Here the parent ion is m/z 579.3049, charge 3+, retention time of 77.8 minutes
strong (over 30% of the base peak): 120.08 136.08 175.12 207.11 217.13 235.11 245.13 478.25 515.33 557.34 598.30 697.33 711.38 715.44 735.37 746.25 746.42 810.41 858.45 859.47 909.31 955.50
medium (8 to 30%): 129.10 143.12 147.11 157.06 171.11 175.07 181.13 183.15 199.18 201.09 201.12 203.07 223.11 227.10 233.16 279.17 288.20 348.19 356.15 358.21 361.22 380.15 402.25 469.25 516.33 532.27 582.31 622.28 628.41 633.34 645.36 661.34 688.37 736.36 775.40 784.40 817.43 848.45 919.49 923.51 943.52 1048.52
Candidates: {"[Acetyl]-AEHLELLAEMPVVSR": "confident"}
Elemental formula: C76H126N20O24S | Calculated mass: 1734.8975 Da | Mass error: -2.6 ppm | Intensity explained: 18% | Backbone bonds with an ion: 9 of 14 | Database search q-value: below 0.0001
Fragment matches: 557.34 (y5); 245.13 (y2-NH3); 175.12 (y1); 735.37 (b6); 622.28 (b5); 848.45 (b7); 279.17 (y5 2+); 919.49 (b8); 361.22 (y3); 688.37 (y6); 1048.52 (b9); 380.15 (b3); 817.43 (y7)
Looks chimeric with: SDPFLEFFR (2+), giving 203.07 (b2); 469.25 (y3); 598.30 (y4); 711.38 (y5); 858.45 (y6); 955.50 (y7)

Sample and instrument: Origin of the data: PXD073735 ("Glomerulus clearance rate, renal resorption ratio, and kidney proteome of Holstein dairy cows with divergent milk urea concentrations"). The material is from Bos taurus. Experimental condition: strain: German Holstein; material: kidney cortex and medulla; medium: total mixed ration, 15% crude protein. The protease here was trypsin. Instrument used: Q Exactive HF.